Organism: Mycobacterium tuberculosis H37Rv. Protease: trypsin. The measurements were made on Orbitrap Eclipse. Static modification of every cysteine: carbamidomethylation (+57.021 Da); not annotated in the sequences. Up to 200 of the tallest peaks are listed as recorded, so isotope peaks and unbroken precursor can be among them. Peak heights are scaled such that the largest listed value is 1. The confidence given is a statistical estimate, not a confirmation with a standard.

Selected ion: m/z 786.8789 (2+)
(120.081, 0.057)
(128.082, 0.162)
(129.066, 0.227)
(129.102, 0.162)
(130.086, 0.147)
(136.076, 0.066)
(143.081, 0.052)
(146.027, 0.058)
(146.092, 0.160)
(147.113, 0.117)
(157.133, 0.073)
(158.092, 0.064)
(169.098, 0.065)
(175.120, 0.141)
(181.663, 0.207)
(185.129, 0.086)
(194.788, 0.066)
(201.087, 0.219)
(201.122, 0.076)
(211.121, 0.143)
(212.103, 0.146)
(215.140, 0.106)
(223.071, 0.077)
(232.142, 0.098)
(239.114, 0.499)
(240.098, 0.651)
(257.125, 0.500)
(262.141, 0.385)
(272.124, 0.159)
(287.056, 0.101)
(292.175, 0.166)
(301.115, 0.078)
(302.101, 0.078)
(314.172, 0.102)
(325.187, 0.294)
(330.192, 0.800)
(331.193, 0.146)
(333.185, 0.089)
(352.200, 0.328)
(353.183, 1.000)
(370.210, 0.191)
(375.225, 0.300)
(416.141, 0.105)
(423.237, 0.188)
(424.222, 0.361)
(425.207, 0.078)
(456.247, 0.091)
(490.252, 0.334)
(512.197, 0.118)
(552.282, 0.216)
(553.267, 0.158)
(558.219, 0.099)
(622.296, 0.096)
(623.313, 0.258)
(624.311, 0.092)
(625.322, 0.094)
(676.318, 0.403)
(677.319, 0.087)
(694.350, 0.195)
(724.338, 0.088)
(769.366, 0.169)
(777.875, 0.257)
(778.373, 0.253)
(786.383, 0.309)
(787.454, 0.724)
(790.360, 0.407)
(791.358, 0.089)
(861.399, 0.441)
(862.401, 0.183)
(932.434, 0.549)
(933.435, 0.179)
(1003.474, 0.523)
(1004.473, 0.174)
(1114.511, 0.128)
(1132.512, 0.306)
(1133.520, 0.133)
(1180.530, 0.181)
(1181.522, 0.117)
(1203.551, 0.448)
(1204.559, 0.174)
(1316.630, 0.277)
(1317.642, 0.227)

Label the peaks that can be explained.
147.113 → y_1
262.141 → y_2
375.225 → y_3
490.252 → y_4
676.318 → y_6
790.360 → y_7
861.399 → y_8
932.434 → y_9
1003.474 → y_10
1132.512 → y_11
1203.551 → y_12
1316.630 → y_13
257.125 → b_2
370.210 → b_3
129.102 → y_1-H2O
130.086 → y_1-NH3
1114.511 → y_11-H2O
239.114 → b_2-H2O
240.098 → b_2-NH3
352.200 → b_3-H2O
353.183 → b_3-NH3
423.237 → b_4-H2O
424.222 → b_4-NH3
552.282 → b_5-H2O
553.267 → b_5-NH3
623.313 → b_6-H2O
694.350 → b_7-H2O
1180.530 → b_12-H2O
777.875 → p-H2O(2+)
143.081 → internal-AA
157.133 → internal-LA-CO
185.129 → internal-LA
201.087 → internal-AE
272.124 → internal-AEA
301.115 → internal-NGE
302.101 → internal-GED
314.172 → internal-LAE
416.141 → internal-NGED
624.311 → b_6-H2O iso1
677.319 → y_6 iso1
778.373 → p-H2O(2+) iso1
791.358 → y_7 iso1
862.401 → y_8 iso1
933.435 → y_9 iso1
1004.473 → y_10 iso1
1133.520 → y_11 iso1
1204.559 → y_12 iso1
1317.642 → y_13 iso1

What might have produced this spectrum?
* QQLAEAAANGEDIDK (99%)

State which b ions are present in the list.
b2 and b3.